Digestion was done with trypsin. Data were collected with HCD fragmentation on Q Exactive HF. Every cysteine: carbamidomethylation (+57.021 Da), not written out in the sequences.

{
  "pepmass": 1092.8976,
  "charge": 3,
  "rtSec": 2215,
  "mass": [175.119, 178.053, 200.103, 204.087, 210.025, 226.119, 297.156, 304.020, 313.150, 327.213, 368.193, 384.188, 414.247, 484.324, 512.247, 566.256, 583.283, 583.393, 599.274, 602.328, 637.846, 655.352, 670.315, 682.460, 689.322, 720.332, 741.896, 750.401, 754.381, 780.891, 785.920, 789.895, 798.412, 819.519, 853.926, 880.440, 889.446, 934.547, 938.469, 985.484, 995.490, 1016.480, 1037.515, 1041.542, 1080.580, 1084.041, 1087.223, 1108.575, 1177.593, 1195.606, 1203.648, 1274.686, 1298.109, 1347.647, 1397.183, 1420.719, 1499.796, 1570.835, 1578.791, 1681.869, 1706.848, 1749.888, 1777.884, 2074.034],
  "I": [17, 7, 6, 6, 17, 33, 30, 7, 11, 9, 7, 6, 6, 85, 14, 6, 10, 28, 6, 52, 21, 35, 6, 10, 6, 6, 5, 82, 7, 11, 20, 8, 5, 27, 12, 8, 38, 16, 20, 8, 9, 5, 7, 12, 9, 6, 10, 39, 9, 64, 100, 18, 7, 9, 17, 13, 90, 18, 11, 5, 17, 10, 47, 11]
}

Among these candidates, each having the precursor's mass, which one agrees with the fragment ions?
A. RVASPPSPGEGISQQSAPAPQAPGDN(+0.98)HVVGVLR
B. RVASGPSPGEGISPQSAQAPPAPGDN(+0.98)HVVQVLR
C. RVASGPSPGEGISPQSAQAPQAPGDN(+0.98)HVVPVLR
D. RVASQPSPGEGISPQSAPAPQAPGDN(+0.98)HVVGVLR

Candidate C.

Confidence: very high, 99%
Explained peaks: y1 175.119, internal-AQ 200.103, internal-PQ 226.119, internal-QAP 297.156, internal-SPQ 313.150, b3 327.213, b8-NH3^2 368.193, internal-PQSA 384.188, b4 414.247, y4 484.324, internal-PQSAQ 512.247, internal-PQAPGD 566.256, internal-PQSAQA 583.283, y5 583.393, y11^2 602.328, y12^2 637.846, b7 655.352, y6 682.460, y14-NH3^2 741.896, y14^2 750.401, b16^2 754.381, b17-H2O^2 780.891, y15^2 785.920, b17^2 789.895, y7 819.519, b18^2 853.926, b19-H2O^2 880.440, b19^2 889.446, y8 934.547, b10 938.469, b11 995.490, b22^2 1037.515, y20^2 1041.542, a12 1080.580, precursor-NH3^3 1087.223, b12 1108.575, b13-H2O 1177.593, b13 1195.606, y11 1203.648, y12 1274.686, b27^2 1298.109, b28^2 1347.647, b29^2 1397.183, b15 1420.719, y14 1499.796, y15 1570.835, b17 1578.791, y16-NH3 1681.869, b18 1706.848, a19 1749.888, b19 1777.884, b22 2074.034